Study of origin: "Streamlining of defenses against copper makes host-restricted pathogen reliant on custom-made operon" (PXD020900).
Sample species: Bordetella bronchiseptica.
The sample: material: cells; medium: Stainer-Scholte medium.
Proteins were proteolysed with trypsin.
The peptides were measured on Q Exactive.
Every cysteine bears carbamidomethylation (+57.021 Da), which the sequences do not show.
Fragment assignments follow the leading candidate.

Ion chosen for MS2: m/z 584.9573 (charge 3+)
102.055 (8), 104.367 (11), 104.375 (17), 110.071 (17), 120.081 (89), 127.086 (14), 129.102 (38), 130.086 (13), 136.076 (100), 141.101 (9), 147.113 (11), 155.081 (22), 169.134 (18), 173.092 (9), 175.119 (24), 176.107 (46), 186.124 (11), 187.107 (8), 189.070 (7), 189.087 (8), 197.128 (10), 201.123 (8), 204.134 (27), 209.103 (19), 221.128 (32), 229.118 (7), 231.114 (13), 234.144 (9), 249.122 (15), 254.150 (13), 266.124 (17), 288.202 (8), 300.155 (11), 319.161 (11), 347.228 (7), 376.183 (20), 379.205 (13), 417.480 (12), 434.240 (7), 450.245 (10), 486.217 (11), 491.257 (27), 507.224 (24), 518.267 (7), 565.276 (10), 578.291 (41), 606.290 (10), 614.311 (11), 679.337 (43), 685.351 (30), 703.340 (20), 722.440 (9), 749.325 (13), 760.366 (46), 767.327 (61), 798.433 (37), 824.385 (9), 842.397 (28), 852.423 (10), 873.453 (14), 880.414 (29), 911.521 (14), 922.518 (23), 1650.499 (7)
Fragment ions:
ion	m/z
y1 +K	147.113
y2 +G	204.134
y3 +D	319.161
y4 +G	376.183
y5 +M	507.224
y6 +V	606.290
y7 +P	703.340
y8 +G	760.366
y9 +L	873.453
b2 +AH	209.103
b3 +G	266.124
b4 +L	379.205
b5 +A	450.245
b6 +D	565.276
b8 +SD	767.327
b9 +I	880.414
y1-18	129.102
y1-17	130.086
y2-18	186.124
y2-17	187.107
b8-18	749.325
a9	852.423
int. GPV	254.150
int. LAD	300.155
immonium H	110.071
Best candidate: AHGLADSDILGPVMGDGK 0.99
Mods: none
Calculated monoisotopic mass: 1751.8512 Da
Error: -0.7 ppm
Bond coverage: 15 of 17
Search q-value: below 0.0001
Protein match: Isoleucine--tRNA ligase (ileS, Q7WKD5)
Species: Bordetella bronchiseptica
Apparently also in the isolation window: KADDLAAILYTSGTTGR, charge 3, m/z 584.98; its peaks: y1 175.119, y5 491.257, y6 578.291, b6 614.311, y7 679.337, b7 685.351, b8 798.433, y8 842.397, b9 911.521